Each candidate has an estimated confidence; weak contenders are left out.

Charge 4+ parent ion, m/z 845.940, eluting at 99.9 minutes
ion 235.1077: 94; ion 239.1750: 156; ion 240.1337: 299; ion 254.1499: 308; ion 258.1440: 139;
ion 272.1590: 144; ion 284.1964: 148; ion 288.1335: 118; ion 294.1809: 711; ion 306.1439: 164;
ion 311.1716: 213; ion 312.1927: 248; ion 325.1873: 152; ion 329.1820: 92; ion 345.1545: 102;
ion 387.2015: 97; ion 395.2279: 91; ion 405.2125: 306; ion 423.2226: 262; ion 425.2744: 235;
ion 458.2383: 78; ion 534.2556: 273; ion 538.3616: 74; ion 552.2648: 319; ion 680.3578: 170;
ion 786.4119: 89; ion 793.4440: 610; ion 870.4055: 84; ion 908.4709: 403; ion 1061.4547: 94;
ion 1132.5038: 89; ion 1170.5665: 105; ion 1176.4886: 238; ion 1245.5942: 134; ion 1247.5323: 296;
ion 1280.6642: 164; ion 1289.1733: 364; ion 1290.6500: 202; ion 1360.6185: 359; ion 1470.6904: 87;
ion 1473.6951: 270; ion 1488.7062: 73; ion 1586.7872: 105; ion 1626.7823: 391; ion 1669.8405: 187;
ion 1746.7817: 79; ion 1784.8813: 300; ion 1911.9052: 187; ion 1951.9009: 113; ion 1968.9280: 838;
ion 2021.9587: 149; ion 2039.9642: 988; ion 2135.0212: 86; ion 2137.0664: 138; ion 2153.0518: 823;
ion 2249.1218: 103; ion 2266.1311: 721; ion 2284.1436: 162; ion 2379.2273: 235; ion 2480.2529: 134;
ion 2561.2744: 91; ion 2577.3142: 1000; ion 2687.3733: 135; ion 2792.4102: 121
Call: VALSAFSQPTILLAGGLDRGNEFDDLKEEFK
Match probability: 99%
Runners-up: nothing close
Chemical formula: C152H238N38O49
Calculated monoisotopic mass: 3379.7300 Da
Share of listed intensity explained: 71%
Cleavages seen: 18 of 30
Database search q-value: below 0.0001
Observed mass: 3379.731 Da
Peak annotations: 2577.3142 is y23; 2039.9642 is y18; 1968.9280 is y17; 2153.0518 is y19; 2266.1311 is y20; 294.1809 is y2; 793.4440 is y6; 908.4709 is y7; 1626.7823 is y13; 552.2648 is y4; 254.1499 is internal-ALS-18; 405.2125 is y3-18; 240.1337 is internal-KE-18; 534.2556 is y4-18; 423.2226 is y3; 312.1927 is internal-PTI; 425.2744 is internal-PTIL; 2379.2273 is y21; 1911.9052 is y16; 680.3578 is y5; 306.1439 is internal-SAF; 2021.9587 is y18-18; 284.1964 is b3; 272.1590 is internal-ALS; 258.1440 is internal-KE; 2687.3733 is y24-18; 2480.2529 is y22; 2792.4102 is y25; 288.1335 is internal-SAF-18; 1951.9009 is y17-17; 1170.5665 is y9; 2249.1218 is y20-17; 235.1077 is internal-FS; 786.4119 is b8-18; 2135.0212 is y19-18; 538.3616 is internal-PTILL

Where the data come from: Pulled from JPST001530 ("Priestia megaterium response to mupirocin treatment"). Sample: Priestia megaterium NBRC 15308 = ATCC 14581. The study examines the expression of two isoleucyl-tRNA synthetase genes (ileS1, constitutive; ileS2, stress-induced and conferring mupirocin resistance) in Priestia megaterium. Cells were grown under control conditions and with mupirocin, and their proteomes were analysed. Experimental condition: strain: NBRC 15308 (ATCC 14581). Protein cleavage by trypsin. Instrument: Q Exactive.